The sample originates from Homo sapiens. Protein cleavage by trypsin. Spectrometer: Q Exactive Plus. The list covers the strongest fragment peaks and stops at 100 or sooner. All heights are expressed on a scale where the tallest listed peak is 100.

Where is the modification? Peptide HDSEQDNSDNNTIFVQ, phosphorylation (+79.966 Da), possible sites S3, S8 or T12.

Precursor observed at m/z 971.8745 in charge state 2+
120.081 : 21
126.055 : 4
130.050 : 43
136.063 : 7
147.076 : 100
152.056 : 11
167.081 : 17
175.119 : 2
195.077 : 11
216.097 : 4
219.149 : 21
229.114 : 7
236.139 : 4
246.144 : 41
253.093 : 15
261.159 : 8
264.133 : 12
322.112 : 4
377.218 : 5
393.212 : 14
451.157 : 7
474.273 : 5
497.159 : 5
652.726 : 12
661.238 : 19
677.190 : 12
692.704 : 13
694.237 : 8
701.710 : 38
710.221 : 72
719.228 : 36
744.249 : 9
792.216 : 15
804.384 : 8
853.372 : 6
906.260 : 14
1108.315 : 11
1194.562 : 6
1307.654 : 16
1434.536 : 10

The site of modification is S3; the peptide is HDS(ph)EQDNSDNNTIFVQ. The site that agrees with b5 at 677.190, b6 at 792.216 and b7 at 906.260 is S3 and not S8. S3 accounts for b5 at 677.190, b6 at 792.216 and b7 at 906.260, which T12 cannot do.

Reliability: confident, 99%
Ions assigned:
ion	m/z
imm F	120.081
y1-NH3	130.050
y1	147.076
internal NT	216.097
y2-NH3	229.114
y2	246.144
b2	253.093
internal IF	261.159
b3-H3PO4	322.112
y3	393.212
b4-H3PO4	451.157
b5	677.190
b6-H3PO4	694.237
b12-H2O 2+	710.221
b12 2+	719.228
b6	792.216
b7	906.260
b9	1108.315